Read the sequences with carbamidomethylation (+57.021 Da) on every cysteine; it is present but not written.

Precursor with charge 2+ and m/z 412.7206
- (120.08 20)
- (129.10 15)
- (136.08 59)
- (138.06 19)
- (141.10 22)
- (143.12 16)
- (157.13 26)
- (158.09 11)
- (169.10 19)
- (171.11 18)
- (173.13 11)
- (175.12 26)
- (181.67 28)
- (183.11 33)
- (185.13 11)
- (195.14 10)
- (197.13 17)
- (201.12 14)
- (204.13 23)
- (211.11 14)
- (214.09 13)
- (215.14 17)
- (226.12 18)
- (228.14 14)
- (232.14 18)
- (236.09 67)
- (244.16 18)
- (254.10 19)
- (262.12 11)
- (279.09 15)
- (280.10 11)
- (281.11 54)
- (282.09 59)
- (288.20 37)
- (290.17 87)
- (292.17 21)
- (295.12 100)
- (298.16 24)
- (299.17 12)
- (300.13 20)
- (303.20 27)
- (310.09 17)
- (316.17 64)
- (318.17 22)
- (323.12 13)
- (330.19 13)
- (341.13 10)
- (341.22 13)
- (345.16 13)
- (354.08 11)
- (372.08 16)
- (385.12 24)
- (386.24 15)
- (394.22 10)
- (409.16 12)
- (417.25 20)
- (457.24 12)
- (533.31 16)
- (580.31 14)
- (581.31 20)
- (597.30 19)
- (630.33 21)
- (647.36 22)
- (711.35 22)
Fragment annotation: {"204.13": "y2", "303.20": "y3", "597.30": "y5", "711.35": "y6", "228.14": "b2", "129.10": "y1-H2O", "386.24": "y4-CH4SO", "533.31": "y5-CH4SO", "211.11": "b2-NH3", "120.08": "immonium F"}
Top candidate: LNFM(ox)VGK - very likely, 90%
Chemical formula: C37H61N9O10S
Calculated monoisotopic mass: 823.4262 Da
Error: +0.5 ppm
Explained intensity: 12%
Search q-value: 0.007
Stretches of unproven order: F3-M4, G6-K7

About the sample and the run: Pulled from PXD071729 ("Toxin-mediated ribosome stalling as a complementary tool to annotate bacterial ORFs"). Organism of origin: Mycobacterium tuberculosis H37Rv. Enzymatic digestion was performed using trypsin. Note that the instrument was Orbitrap Eclipse.